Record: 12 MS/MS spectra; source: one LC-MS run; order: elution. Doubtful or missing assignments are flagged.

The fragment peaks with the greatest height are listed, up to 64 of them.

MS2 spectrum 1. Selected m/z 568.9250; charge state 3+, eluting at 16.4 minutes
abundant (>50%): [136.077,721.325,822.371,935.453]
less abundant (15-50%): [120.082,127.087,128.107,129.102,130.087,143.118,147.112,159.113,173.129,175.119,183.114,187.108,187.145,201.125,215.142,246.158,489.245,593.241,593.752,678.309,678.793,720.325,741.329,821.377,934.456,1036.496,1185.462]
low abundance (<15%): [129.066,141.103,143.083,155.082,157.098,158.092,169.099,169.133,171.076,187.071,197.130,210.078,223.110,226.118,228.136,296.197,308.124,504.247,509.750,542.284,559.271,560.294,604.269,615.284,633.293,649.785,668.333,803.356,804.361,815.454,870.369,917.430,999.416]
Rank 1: not identified

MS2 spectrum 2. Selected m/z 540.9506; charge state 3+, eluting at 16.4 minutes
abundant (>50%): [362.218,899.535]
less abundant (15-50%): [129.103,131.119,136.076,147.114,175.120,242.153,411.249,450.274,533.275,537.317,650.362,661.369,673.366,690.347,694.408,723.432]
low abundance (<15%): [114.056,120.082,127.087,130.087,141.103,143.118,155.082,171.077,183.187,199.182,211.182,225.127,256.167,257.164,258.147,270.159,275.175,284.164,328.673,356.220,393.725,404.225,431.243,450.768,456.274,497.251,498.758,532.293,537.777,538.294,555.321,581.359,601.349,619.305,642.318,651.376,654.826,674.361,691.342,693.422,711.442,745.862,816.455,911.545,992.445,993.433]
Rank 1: unidentified

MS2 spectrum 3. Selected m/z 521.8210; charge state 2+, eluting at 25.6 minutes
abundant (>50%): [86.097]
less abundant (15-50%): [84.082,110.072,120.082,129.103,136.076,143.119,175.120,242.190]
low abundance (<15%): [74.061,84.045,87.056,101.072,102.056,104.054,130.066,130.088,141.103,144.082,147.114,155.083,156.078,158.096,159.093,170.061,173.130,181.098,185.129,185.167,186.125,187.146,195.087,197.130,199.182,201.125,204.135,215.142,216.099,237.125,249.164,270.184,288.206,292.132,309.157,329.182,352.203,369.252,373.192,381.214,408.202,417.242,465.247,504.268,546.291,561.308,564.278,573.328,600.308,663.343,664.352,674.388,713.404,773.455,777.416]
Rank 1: (cam)-LVVLGSGGVGK [moderate, 70%]
Fragment assignments: 147.114 is y1 +K, 204.135 is y2 +G, 561.308 is y7, 674.388 is y8 +L, 773.455 is y9 +V, 270.184 is b2 +(cam)-LV, 369.252 is b3 +V, 129.103 is y1-18, 130.088 is y1-17, 186.125 is y2-18, 329.182 is y8-17^2+, 143.119 is a1, 242.190 is a2, 84.082 is K-17 immonium, 86.097 is L/I immonium

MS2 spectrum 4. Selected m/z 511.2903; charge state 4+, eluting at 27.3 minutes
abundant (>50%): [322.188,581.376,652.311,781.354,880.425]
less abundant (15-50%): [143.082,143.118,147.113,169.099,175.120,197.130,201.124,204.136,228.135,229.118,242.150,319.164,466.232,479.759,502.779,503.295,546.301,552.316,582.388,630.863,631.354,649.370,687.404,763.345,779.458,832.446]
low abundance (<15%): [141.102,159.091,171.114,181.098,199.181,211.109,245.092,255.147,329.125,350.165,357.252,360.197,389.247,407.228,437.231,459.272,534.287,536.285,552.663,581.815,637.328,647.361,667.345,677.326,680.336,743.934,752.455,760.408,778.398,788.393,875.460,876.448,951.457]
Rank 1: VQC(cam)PALIVHGEK(me)DPLVPR [very weak, 25%]; VQC(cam)PALIVHGE(me)KDPLVPR [very weak, 10%]; VQC(cam)PALIVHGEKD(me)PLVPR [very weak, 5%]
Fragment assignments for the leading candidate: 175.120 is y1 +R, 581.376 is y5, 630.863 is y11^2+, 687.404 is y12^2+ +I, 743.934 is y13^2+ +L, 779.458 is y14^2+ +A, 552.316 is y15^3+ +P, 228.135 is b2 +VQ, 255.147 is y2-17, 211.109 is b2-17, 652.311 is b6-17, 329.125 is internal-C(cam)PA

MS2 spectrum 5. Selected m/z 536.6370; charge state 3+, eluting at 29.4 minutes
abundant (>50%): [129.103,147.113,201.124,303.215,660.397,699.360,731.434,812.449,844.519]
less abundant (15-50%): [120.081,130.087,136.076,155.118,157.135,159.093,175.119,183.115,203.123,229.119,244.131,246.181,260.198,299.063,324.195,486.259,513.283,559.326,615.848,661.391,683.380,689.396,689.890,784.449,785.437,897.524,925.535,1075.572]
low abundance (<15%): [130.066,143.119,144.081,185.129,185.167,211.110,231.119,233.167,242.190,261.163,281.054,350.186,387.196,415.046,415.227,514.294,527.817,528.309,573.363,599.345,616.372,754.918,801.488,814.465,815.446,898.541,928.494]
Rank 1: unassigned

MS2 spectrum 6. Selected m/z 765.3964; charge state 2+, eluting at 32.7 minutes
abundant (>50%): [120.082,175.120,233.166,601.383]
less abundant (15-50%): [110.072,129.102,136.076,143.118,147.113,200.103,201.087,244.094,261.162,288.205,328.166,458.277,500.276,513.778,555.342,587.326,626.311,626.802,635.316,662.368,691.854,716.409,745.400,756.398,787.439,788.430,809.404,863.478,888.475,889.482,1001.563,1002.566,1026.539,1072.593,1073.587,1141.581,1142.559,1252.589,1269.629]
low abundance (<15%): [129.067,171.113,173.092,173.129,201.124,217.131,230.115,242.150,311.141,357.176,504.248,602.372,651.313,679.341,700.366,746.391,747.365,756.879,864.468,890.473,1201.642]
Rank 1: FLQDYFDGNLK(me)R [strong, 85%]
PTMs: methylation on K11; Molecular formula: C71H104N18O20; Source protein: Protein disulfide-isomerase A3 (PDIA3, P30101); Species: Homo sapiens; Order not shown by the fragments: G8-K11
Fragment assignments: 175.120 is y1 +R, 601.383 is y5, 716.409 is y6 +D, 863.478 is y7 +F, 1026.539 is y8 +Y, 513.778 is y8^2+, 1141.581 is y9 +D, 1269.629 is y10 +Q, 635.316 is y10^2+, 691.854 is y11^2+ +L, 261.162 is b2 +FL, 504.248 is b4 +QD, 1252.589 is y10-17, 626.311 is y10-18^2+, 626.802 is y10-17^2+, 233.166 is a2, 756.398 is p-18^2+, 756.879 is p-17^2+, 242.150 is internal-LQ, 244.094 is internal-QD, 311.141 is internal-YF, 357.176 is internal-LQD, 120.082 is F immonium, 136.076 is Y immonium

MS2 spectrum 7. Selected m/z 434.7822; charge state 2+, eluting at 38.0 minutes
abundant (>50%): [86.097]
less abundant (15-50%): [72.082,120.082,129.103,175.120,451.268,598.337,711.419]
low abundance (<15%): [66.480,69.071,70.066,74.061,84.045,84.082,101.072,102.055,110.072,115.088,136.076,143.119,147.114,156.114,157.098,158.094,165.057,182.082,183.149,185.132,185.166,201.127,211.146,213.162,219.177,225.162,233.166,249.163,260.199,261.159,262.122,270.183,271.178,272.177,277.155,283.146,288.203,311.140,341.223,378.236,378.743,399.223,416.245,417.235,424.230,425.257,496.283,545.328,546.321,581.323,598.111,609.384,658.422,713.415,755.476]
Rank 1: K(fo)LEPILK [weak, 40%]; IPLGLDLK [very weak, 20%]
Fragment assignments for the leading candidate: 147.114 is y1 +K, 260.199 is y2 +L, 270.183 is b2 +K(fo)L, 399.223 is b3 +E, 496.283 is b4 +P, 129.103 is a1, 183.149 is internal-PI-28, 211.146 is internal-PI, 70.066 is P immonium, 84.045 is E-18 immonium, 84.082 is K-17 immonium, 86.097 is L/I immonium, 102.055 is E immonium

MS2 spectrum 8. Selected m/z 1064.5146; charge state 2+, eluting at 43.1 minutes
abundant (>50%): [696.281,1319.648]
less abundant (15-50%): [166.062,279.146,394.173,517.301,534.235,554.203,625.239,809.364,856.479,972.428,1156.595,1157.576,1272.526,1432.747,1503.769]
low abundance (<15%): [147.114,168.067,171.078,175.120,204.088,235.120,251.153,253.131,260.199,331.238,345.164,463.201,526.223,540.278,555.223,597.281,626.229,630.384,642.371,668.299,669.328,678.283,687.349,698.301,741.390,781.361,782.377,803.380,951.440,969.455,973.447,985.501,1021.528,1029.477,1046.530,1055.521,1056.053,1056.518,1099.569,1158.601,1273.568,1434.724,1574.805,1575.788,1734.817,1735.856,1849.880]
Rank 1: (fo)-HIDC(cam)AAIYGNEPEIGEALK [strong, 90%]
PTMs: formylation on the N-terminus and carbamidomethylation on C4; Molecular formula: C92H142N24O32S; Source protein: Aldo-keto reductase family 1 member A1 (AKR1A1, P14550); Species: Homo sapiens; Order not shown by the fragments: P12-E13, G15-E16
Fragment assignments: 147.114 is y1 +K, 260.199 is y2 +L, 331.238 is y3 +A, 517.301 is y5 +GE, 630.384 is y6 +I, 856.479 is y8 +PE, 985.501 is y9 +E, 1099.569 is y10 +N, 1156.595 is y11 +G, 1319.648 is y12 +Y, 1432.747 is y13 +I, 1503.769 is y14 +A, 1574.805 is y15 +A, 1734.817 is y16 +C(cam), 1849.880 is y17 +D, 166.062 is b1 +(fo)-H, 279.146 is b2 +I, 394.173 is b3 +D, 554.203 is b4 +C(cam), 625.239 is b5 +A, 696.281 is b6 +A, 809.364 is b7 +I, 972.428 is b8 +Y, 1272.526 is b11 +GNE, 973.447 is y18-17^2+, 251.153 is a2

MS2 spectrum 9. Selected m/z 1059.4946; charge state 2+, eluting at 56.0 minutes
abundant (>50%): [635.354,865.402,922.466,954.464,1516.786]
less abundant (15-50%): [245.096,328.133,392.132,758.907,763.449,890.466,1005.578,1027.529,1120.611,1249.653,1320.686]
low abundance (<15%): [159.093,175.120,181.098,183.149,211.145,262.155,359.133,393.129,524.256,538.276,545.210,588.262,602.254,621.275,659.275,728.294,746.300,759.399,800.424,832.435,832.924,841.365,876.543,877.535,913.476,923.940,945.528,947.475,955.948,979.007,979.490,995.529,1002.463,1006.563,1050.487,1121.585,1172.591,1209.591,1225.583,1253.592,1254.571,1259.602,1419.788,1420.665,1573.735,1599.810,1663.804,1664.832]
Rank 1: FN(-nh3)NWGGSLSLGHPFGATGC(cam)R [very weak, 30%]; FNN(-nh3)WGGSLSLGHPFGATGC(cam)R [very weak, 5%]
Fragment assignments for the leading candidate: 175.120 is y1 +R, 621.275 is y6, 865.402 is y8 +PF, 1002.463 is y9 +H, 1259.602 is y12 +SLG, 1573.735 is y16, 245.096 is b2 +FN(-nh3), 359.133 is b3 +N, 545.210 is b4 +W, 746.300 is b7 +GGS, 1253.592 is b12, 841.365 is b8-18, 1225.583 is a12, 1050.487 is p-18^2+, 159.093 is W immonium

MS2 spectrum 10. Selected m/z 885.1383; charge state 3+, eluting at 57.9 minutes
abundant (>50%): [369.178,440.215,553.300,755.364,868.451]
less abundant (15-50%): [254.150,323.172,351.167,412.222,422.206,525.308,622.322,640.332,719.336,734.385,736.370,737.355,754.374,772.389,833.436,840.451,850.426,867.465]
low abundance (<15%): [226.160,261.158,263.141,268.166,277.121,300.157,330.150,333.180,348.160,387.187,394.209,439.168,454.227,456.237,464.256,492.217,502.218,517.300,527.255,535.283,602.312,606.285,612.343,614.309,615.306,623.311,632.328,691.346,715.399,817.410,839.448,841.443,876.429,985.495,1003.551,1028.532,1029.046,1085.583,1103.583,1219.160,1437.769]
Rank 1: GC(cam)PAVLPIDH(cam)VYGTLGIVGATTTQR [very weak, 35%]
Fragment assignments: 734.385 is y7, 833.436 is y8 +V, 1003.551 is y10 +GI, 1437.769 is y14, 1028.532 is y19^2+

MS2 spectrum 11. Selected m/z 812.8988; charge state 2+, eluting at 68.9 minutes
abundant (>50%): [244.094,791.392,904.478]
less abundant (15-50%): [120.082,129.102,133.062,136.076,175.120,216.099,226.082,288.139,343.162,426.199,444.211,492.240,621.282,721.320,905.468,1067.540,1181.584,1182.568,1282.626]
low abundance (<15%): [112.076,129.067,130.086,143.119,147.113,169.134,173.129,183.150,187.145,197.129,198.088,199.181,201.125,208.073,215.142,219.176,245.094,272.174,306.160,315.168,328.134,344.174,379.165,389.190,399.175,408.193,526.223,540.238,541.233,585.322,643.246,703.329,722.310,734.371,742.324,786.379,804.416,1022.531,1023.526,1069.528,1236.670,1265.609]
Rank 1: (fo)-SQVTNYLGIEWMR [strong, 90%]
PTMs: formylation on the N-terminus; Molecular formula: C72H109N19O22S; Source protein: Glycine amidinotransferase, mitochondrial (GATM, P50440); Species: Homo sapiens; Order not shown by the fragments: S1-Q2
Fragment assignments: 175.120 is y1 +R, 306.160 is y2 +M, 492.240 is y3 +W, 621.282 is y4 +E, 734.371 is y5 +I, 791.392 is y6 +G, 904.478 is y7 +L, 1067.540 is y8 +Y, 1181.584 is y9 +N, 1282.626 is y10 +T, 244.094 is b2 +(fo)-SQ, 343.162 is b3 +V, 444.211 is b4 +T, 721.320 is b6 +NY, 1265.609 is y10-17, 226.082 is b2-18, 426.199 is b4-18, 540.238 is b5-18, 541.233 is b5-17, 216.099 is a2, 315.168 is a3, 173.129 is internal-VT-28, 201.125 is internal-VT, 379.165 is internal-TNY, 136.076 is Y immonium, 245.094 is b2 13C

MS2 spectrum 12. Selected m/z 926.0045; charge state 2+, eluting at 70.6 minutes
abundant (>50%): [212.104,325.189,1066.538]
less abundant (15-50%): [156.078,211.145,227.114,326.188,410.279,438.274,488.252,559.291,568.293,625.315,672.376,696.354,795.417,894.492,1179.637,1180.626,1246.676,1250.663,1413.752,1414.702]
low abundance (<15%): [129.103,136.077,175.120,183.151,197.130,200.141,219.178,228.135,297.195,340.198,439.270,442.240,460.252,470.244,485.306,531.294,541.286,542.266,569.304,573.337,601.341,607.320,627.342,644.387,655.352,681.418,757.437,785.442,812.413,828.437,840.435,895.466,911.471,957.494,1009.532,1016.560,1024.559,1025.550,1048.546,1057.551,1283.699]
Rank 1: IPNIYAIGDVVAGPMLAH [very strong, 99%]
PTMs: none; Molecular formula: C85H135N21O23S; Source protein: Dihydrolipoyl dehydrogenase, mitochondrial (DLD, P09622); Species: Homo sapiens; Order not shown by the fragments: I1-P2, P14-M15
Fragment assignments: 156.078 is y1 +H, 227.114 is y2 +A, 340.198 is y3 +L, 568.293 is y5 +PM, 625.315 is y6 +G, 696.354 is y7 +A, 795.417 is y8 +V, 894.492 is y9 +V, 1009.532 is y10 +D, 1066.538 is y11 +G, 1179.637 is y12 +I, 1250.663 is y13 +A, 211.145 is b2 +IP, 325.189 is b3 +N, 438.274 is b4 +I, 601.341 is b5 +Y, 672.376 is b6 +A, 1283.699 is b13, 812.413 is y16-17^2+, 655.352 is b6-17, 183.151 is a2, 297.195 is a3, 410.279 is a4, 200.141 is internal-NI-28, 212.104 is internal-PN, 228.135 is internal-NI, 488.252 is internal-PNIY, 559.291 is internal-PNIYA, 136.077 is Y immonium

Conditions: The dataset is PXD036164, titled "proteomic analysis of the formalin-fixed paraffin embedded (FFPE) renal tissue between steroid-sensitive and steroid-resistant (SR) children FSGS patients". The specimen is from Homo sapiens. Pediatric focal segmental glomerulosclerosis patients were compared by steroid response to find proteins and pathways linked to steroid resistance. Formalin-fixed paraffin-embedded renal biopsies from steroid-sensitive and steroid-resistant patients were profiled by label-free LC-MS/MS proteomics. Sample conditions: material: kidney biopsy, formalin-fixed paraffin-embedded; clinical group: focal segmental glomerulosclerosis (children). The digesting enzyme was trypsin. Run on Q Exactive HF, fragmented with HCD.